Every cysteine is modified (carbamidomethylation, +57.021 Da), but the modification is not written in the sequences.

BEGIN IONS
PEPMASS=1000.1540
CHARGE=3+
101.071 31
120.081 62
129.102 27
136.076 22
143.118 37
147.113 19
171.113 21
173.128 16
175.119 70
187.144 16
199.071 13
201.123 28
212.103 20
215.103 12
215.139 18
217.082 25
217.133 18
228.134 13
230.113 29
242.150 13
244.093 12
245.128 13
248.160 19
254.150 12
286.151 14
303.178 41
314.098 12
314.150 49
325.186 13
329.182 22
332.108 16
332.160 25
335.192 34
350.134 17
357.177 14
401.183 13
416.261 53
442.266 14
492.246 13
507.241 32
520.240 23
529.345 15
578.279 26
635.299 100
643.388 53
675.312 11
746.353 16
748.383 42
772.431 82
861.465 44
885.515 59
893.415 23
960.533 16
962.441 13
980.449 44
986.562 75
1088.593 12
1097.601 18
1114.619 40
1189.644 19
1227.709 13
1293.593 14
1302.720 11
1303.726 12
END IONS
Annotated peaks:
175.12 → y1+ +R
303.18 → y2+ +Q
416.26 → y3+ +L
529.35 → y4+ +I
643.39 → y5+ +N
772.43 → y6+ +E
885.52 → y7+ +L
986.56 → y8+ +T
1114.62 → y9+ +Q
1227.71 → y10+ +L
171.11 → b2+ +GI
520.24 → b5+ +SDF
286.15 → y2-NH3+
1097.60 → y9-NH3+
143.12 → a2+
492.25 → a5+
173.13 → int IS-CO
187.14 → int TL-CO
199.07 → int TD-H2O
201.12 → int IS
212.10 → int QT-H2O
215.10 → int DV
215.14 → int TL
217.08 → int TD
228.13 → int LN
230.11 → int QT
242.15 → int LQ
244.09 → int EN
314.10 → int DTD-H2O
332.11 → int DTD
350.13 → int SDF
357.18 → int DLQ
101.07 → imm. Q
120.08 → imm. F
136.08 → imm. Y
Peptide: GISDFLNSYQTDVDTDLQTLENILQR (confidence 0.90)
PTMs: none; Precursor mass error: -5.5 ppm; Bond coverage: 12 of 25; Source protein: Fibrinogen gamma chain (Fgg, P02680); Precursor neutral mass: 2997.440 Da; Order not fixed by the main ion series: G1-I2, S3-F5, L6-D16

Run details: The analysed material came from Rattus norvegicus. Conditions of this sample: method: nanoLC-MS/MS, data-dependent acquisition, label-free. Digestion: trypsin.